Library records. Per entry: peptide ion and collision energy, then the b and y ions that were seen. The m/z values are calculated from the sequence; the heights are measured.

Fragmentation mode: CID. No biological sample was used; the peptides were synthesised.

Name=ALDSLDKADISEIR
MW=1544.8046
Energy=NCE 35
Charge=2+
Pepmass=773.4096
MZ  I %  label
288.203  47  y2
300.155  6  b3
372.200  1  b7 2+
387.187  13  b4
402.217  1  y7 2+
407.719  1  b8 2+
417.246  5  y3
465.232  2  b9 2+
466.264  8  y8 2+
500.271  9  b5
504.278  26  y4
523.777  7  y9 2+
565.290  1  b11 2+
580.320  5  y10 2+
615.298  27  b6
617.362  93  y5
623.836  83  y11 2+
681.349  59  y12 2+
686.354  2  b13 2+
732.389  55  y6
737.891  8  y13 2+
743.393  10  b7
803.426  100  y7
814.430  21  b8
929.457  59  b9
931.521  81  y8
1042.542  18  b10
1046.548  86  y9
1129.573  4  b11
1159.632  16  y10
1246.664  8  y11
1258.616  30  b12
1361.691  9  y12
1371.700  8  b13
1474.775  1  y13

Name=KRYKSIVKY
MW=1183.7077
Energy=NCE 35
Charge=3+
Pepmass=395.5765
MZ  I %  label
143.105  1  b2 2+
182.081  52  y1
261.668  3  y4 2+
285.203  3  b2
288.684  35  b4 2+
305.184  7  y5 2+
310.176  12  y2
332.200  6  b5 2+
369.231  8  y6 2+
388.742  9  b6 2+
409.245  28  y3
438.277  44  b7 2+
448.267  7  b3
450.763  3  y7 2+
502.324  100  b8 2+
522.329  12  y4
528.814  10  y8 2+
576.362  17  b4
609.361  20  y5
663.394  1  b5
737.456  1  y6
776.478  3  b6
875.546  11  b7
900.519  1  y7

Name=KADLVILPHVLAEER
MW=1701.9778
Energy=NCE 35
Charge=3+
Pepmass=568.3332
MZ  I %  label
175.119  5  y1
200.139  2  b2
217.106  1  y3 2+
304.162  40  y2
309.166  1  y5 2+
315.166  6  b3
320.705  1  b6 2+
358.701  1  y6 2+
377.247  2  b7 2+
425.773  2  b8 2+
427.230  15  y7 2+
428.250  5  b4
433.204  7  y3
475.756  74  y8 2+
494.303  100  b9 2+
504.241  31  y4
527.319  10  b5
532.298  18  y9 2+
543.837  59  b10 2+
588.840  16  y10 2+
600.379  21  b11 2+
617.325  89  y5
635.898  15  b12 2+
638.375  20  y11 2+
640.403  21  b6
694.917  27  y12 2+
700.419  48  b13 2+
716.394  54  y6
752.430  41  y13 2+
753.487  46  b7
764.940  9  b14 2+
787.949  62  y14 2+
850.540  9  b8
853.453  11  y7
950.505  49  y8
987.599  6  b9
1063.589  8  y9
1086.667  1  b10
1176.674  6  y10
1199.751  1  b11
1275.742  1  y11

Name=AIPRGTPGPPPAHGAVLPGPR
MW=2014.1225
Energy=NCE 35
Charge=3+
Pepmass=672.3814
MZ  I %  label
248.156  2  b5 2+
270.169  2  y5 2+
272.172  3  y2
282.181  1  b3
329.193  4  y3
347.206  2  b7 2+
355.221  3  y7 2+
375.716  4  b8 2+
424.243  9  b9 2+
426.246  28  y4
438.282  6  b4
452.262  38  y9 2+
472.769  19  b10 2+
487.780  4  y10 2+
495.304  4  b5
536.307  10  y11 2+
539.330  27  y5
584.833  18  y12 2+
596.352  26  b6
625.344  56  b13 2+
638.398  31  y6
653.854  34  b14 2+
689.373  15  b15 2+
693.404  6  b7
709.436  20  y7
710.396  33  y15 2+
738.907  25  b16 2+
750.426  45  b8
766.457  100  y8
789.431  7  y17 2+
795.449  35  b17 2+
843.976  7  b18 2+
847.478  19  b9
867.482  4  y18 2+
872.486  15  b19 2+
903.516  30  y9
916.008  47  y19 2+
921.013  3  b20 2+
944.531  9  b10
972.550  4  y20 2+
974.553  10  y10
1041.584  1  b11
1071.606  36  y11
1112.621  35  b12
1168.659  16  y12
1249.680  1  b13
1265.711  1  y13
1306.702  1  b14

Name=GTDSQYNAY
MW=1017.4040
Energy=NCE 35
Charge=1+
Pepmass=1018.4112
MZ  I %  label
361.135  2  b4
367.161  1  y3
489.194  6  b5
530.225  8  y4
652.257  20  b6
658.283  3  y5
745.315  5  y6
766.300  20  b7
837.337  100  b8
860.342  2  y7
961.390  1  y8

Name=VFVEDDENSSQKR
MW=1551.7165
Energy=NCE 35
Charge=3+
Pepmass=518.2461
MZ  I %  label
175.119  1  y1
247.144  17  b2
303.172  1  y5 2+
303.214  1  y2
346.213  3  b3
360.193  1  y6 2+
424.715  1  y7 2+
431.272  1  y3
475.255  1  b4
482.228  2  y8 2+
539.742  5  y9 2+
590.282  1  b5
604.263  29  y10 2+
653.797  100  y11 2+
689.810  1  b12 2+
705.309  1  b6
719.379  1  y6
727.331  12  y12 2+
834.352  1  b7
848.422  1  y7
948.395  1  b8
963.449  1  y8
1078.476  1  y9